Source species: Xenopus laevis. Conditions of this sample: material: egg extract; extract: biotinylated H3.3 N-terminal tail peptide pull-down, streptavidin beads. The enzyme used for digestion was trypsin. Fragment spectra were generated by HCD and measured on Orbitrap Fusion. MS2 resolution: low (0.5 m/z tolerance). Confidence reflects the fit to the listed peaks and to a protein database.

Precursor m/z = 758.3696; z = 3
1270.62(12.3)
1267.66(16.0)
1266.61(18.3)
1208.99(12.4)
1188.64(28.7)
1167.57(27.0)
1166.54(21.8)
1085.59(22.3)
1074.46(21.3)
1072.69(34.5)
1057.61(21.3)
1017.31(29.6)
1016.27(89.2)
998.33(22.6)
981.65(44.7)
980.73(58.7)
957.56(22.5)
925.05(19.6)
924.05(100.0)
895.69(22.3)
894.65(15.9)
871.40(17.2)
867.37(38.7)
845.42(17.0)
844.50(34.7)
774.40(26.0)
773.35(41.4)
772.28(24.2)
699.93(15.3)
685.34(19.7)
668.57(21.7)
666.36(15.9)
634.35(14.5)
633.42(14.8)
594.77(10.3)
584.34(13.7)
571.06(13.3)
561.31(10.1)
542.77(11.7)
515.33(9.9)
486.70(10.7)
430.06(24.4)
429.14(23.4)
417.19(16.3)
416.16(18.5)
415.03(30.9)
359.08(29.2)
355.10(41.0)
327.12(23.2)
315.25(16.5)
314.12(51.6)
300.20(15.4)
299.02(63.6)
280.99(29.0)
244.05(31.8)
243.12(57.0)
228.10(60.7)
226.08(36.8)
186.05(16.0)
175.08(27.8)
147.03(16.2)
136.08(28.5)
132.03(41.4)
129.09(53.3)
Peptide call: NQALNTDSYGHDLASAQALQR
P(correct): 99%
Next best: none found
Chemical formula: C94H149N31O35
Calculated monoisotopic mass: 2272.0832 Da
Error: +1.6 ppm
Intensity explained: 39%
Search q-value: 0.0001
Observed mass: 2272.087 Da
Order not shown by the fragments: N1-Q2, T6-Y9, G10-H11, S15-Q20
Peak labels:
ion	m/z
Y immonium	136.08
y1	175.08
b2-NH3	226.08
b2	243.12
b3	314.12
y7	773.35
y7+i	774.40
y8	844.50
y8+i	845.42
y16²⁺	867.37
y17²⁺	924.05
y9	957.56
y18²⁺	980.73
y19²⁺	1016.27
y10	1072.69
y12	1266.61
y12+i	1267.66